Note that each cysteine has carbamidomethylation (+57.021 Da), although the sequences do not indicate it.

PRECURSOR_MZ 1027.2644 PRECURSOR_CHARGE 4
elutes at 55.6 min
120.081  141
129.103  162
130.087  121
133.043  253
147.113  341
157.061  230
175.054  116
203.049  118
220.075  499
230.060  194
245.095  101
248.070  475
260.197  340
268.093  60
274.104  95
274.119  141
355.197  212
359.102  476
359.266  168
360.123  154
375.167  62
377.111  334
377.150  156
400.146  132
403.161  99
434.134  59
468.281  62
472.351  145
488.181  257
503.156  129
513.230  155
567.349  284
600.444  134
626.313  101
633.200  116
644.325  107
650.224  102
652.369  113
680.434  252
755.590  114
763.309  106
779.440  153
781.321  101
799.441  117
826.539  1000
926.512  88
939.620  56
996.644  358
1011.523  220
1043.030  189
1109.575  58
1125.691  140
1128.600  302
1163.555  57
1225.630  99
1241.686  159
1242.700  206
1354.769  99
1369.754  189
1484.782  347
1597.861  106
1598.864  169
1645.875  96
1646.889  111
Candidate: CSEGSFLLTTFPRPVTVEPM[+15.9949]DQLDDEEGLPEKLVIK
ID confidence: 0.90
Molecular formula: C181H289N43O61S2; Calculated monoisotopic mass: 4105.0276 Da; Cleavages seen: 17 of 35; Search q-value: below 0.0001
Peak labels:
120.081  141 <imm F>
129.103  162 <y_1-H2O>
130.087  121 <y_1-NH3>
133.043  253 <a_1>
147.113  341 <y_1>
157.061  230 <unknown>
175.054  116 <unknown>
203.049  118 <unknown>
220.075  499 <a_2>
230.060  194 <b_2-H2O>
245.095  101 <PM[+15.9949] internal>
248.070  475 <b_2>
260.197  340 <y_2>
268.093  60 <unknown>
274.104  95 <SEG internal>
274.119  141 <unknown>
355.197  212 <PEK internal>
359.102  476 <b_3-H2O>
359.266  168 <y_3>
360.123  154 <PM[+15.9949]D internal>
375.167  62 <unknown>
377.111  334 <b_3>
377.150  156 <unknown>
400.146  132 <unknown>
403.161  99 <unknown>
434.134  59 <b_4>
468.281  62 <LPEK internal>
472.351  145 <y_4>
488.181  257 <PM[+15.9949]DQ internal>
503.156  129 <b_5-H2O>
513.230  155 <unknown>
567.349  284 <PEKLV internal>
600.444  134 <y_5>
626.313  101 <unknown>
633.200  116 <unknown>
644.325  107 <unknown>
650.224  102 <b_6-H2O>
652.369  113 <unknown>
680.434  252 <PEKLVI internal>
755.590  114 <unknown>
763.309  106 <b_7-H2O>
779.440  153 <unknown>
781.321  101 <b_7>
799.441  117 <y_14²⁺>
826.539  1000 <y_7>
926.512  88 <unknown>
939.620  56 <y_8>
996.644  358 <y_9>
1011.523  220 <unknown>
1043.030  189 <y_18²⁺>
1109.575  58 <unknown>
1125.691  140 <y_10>
1128.600  302 <unknown>
1163.555  57 <unknown>
1225.630  99 <unknown>
1241.686  159 <unknown>
1242.700  206 <unknown>
1354.769  99 <unknown>
1369.754  189 <y_12>
1484.782  347 <y_13>
1597.861  106 <y_14>
1598.864  169 <y_14+i>
1645.875  96 <unknown>
1646.889  111 <unknown>

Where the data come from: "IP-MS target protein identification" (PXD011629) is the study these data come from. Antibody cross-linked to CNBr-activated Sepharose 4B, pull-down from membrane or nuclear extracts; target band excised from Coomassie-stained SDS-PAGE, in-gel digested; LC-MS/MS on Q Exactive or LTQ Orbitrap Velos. Recorded for this sample: material: SDS-PAGE gel band of immunoprecipitate; treatment: immunoprecipitation with monoclonal antibody; extract: antibody pull-down, in-gel digest. The peptides come from proteins digested with trypsin. Fragmentation technique: HCD.